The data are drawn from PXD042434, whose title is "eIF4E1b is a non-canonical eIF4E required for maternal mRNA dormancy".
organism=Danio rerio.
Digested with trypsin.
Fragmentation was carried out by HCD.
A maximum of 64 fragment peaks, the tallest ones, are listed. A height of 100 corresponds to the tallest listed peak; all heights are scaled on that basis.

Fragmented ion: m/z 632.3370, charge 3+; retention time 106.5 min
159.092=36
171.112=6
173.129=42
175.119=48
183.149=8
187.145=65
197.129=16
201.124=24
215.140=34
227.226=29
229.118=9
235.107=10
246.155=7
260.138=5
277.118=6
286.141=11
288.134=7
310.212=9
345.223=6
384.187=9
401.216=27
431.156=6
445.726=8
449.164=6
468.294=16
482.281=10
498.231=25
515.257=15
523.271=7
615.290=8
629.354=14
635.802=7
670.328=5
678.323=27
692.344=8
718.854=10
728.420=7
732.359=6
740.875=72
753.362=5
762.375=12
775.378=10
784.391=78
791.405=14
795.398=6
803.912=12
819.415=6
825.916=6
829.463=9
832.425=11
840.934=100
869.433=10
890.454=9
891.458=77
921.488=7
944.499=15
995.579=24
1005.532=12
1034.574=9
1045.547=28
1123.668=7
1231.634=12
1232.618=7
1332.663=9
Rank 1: ITISPLQDLTLYNPER with a sodium ion in place of a proton (+21.982 Da) (unlocalised) 0.90
Measured neutral mass: 1893.989 Da
Identified fragments: 175.119 = y1, 401.216 = y3, 515.257 = y4, 678.323 = y5, 791.405 = y6, 1005.532 = y8, 635.802 = y10²⁺, 692.344 = y11²⁺, 740.875 = y12²⁺, 784.391 = y13²⁺, 840.934 = y14²⁺, 891.458 = y15²⁺, 215.140 = b2, 890.454 = b8, 384.187 = y3-NH3, 498.231 = y4-NH3, 732.359 = y12-NH3²⁺, 775.378 = y13-H2O²⁺, 832.425 = y14-NH3²⁺, 197.129 = b2-H2O, 310.212 = b3-H2O, 187.145 = a2, 173.129 = internal IS-CO, 201.124 = internal IS